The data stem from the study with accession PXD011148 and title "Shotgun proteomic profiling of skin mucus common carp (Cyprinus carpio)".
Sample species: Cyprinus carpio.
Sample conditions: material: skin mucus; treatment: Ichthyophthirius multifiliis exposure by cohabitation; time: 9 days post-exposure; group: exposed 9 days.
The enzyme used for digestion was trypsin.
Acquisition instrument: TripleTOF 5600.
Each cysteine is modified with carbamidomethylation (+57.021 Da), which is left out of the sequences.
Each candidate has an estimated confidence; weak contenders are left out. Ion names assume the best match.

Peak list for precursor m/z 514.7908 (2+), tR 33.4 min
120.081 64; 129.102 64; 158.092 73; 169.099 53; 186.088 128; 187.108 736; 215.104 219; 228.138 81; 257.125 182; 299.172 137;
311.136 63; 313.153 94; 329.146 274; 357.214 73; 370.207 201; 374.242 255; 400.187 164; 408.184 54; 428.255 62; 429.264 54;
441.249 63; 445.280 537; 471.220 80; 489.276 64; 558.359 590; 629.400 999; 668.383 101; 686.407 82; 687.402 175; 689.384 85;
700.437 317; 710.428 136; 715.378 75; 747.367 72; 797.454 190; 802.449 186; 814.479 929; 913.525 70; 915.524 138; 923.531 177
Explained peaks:
129.102,y1-18
158.092,int(NA-28)
186.088,int(NA)
187.108,a2
215.104,b2
257.125,int(NAA)
299.172,int(IAN)
311.136,b3-18
329.146,b3
357.214,y3-17
370.207,int(NAAI)
374.242,y3
400.187,b4
428.255,y4-17
445.280,y4
471.220,b5
558.359,y5
629.400,y6
700.437,y7
797.454,y8-17
814.479,y8
Suggested sequence: DVNAAIANIK [0.99]
Bond coverage: 6 of 9 | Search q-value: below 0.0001 | Order not fixed by the main ion series: D1-V2, N8-K10